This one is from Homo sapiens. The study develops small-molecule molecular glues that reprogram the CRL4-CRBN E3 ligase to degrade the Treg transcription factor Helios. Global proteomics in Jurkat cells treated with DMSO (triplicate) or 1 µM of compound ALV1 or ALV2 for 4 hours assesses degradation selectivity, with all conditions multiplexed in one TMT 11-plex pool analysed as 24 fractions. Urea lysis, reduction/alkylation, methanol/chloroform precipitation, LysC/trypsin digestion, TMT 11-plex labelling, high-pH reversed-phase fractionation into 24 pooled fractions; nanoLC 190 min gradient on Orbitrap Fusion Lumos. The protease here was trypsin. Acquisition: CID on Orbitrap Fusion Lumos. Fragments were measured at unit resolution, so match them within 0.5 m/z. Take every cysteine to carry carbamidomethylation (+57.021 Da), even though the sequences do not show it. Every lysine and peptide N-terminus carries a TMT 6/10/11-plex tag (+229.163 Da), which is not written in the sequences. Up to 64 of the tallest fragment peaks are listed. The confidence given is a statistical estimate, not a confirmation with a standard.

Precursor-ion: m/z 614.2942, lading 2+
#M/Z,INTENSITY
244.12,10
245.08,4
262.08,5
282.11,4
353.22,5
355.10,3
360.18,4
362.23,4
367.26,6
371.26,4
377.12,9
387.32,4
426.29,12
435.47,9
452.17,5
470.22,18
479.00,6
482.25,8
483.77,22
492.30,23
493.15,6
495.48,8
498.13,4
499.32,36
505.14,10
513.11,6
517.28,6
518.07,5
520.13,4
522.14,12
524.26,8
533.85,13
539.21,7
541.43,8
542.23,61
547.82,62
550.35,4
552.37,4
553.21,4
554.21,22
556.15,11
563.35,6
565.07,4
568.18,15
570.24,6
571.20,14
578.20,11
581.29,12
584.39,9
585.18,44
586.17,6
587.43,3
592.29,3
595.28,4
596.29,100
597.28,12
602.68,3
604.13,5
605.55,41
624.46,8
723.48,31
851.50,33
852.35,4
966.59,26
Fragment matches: 262.08 is y2+ +QD | 377.12 is y3+ +D | 505.14 is y4+ +Q | 367.26 is b1+ +H | 495.48 is b2+ +Q | 624.46 is b3+ +E | 723.48 is b4+ +V | 851.50 is b5+ +Q | 426.29 is b5++ | 966.59 is b6+ +D | 483.77 is b6++ | 547.82 is b7++ +Q | 244.12 is y2-H2O+ | 360.18 is y3-NH3+ | 596.29 is a3+ | 605.55 is p-H2O++ | 852.35 is b5+ M+1
Ranking: {"HQEVQDQD": "almost certain"}
Chemical formula: C47[13C]4H79N14[15N]O20
Theoretical neutral mass: 1226.5730 Da
Explained intensity: 45%
Protein: DNA-directed RNA polymerase I subunit RPA43 (POLR1F, Q3B726)
Location: 284-291
Neutral mass: 1226.574 Da
Peptide ends: one end was not made by the enzyme